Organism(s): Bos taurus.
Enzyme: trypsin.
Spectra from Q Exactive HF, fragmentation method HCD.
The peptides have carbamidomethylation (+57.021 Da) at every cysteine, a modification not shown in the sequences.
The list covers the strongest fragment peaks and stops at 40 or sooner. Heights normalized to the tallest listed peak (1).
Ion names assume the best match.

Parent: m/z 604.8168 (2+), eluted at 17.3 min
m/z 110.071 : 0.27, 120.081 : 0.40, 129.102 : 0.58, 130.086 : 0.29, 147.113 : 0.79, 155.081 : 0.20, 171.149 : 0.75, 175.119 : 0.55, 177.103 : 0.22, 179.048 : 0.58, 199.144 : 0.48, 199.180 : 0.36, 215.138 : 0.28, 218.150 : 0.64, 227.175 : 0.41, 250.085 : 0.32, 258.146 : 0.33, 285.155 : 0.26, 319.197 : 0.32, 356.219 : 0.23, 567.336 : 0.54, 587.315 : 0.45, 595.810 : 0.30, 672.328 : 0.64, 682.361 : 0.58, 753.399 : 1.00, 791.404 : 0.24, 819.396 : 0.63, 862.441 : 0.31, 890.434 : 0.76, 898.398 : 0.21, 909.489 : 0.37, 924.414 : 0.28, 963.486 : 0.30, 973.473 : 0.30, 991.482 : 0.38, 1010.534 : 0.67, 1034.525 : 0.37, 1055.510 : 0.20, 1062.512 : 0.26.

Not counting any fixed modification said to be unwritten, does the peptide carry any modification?
None to report.

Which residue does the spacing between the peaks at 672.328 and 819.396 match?
Spacing 147.068 -> phenylalanine (F), residue mass 147.068.

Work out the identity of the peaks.
147.113 -> y1 +K | 218.150 -> y2 +A | 319.197 -> y3 +T | 672.328 -> b6 | 819.396 -> b7 +F | 890.434 -> b8 +A | 991.482 -> b9 +T | 1062.512 -> b10 +A | 129.102 -> y1-18 | 130.086 -> y1-17 | 973.473 -> b9-18 | 791.404 -> a7 | 862.441 -> a8 | 963.486 -> a9 | 1034.525 -> a10 | 595.810 -> p-18^2 | 120.081 -> imm. F

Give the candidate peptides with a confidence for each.
ASRDEIFATAK
Est. probability: 99%
Other possibilities: none close

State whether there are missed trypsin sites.
Cleavage was missed after R3, for a total of 1.

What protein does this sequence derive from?
Myosin-11 (MYH11, A0A3Q1LWN6), residues 1673 to 1683.

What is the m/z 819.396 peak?
You are looking at b7 at m/z 819.396, which corresponds to the first 7 residues (ASRDEIF), charge 1+.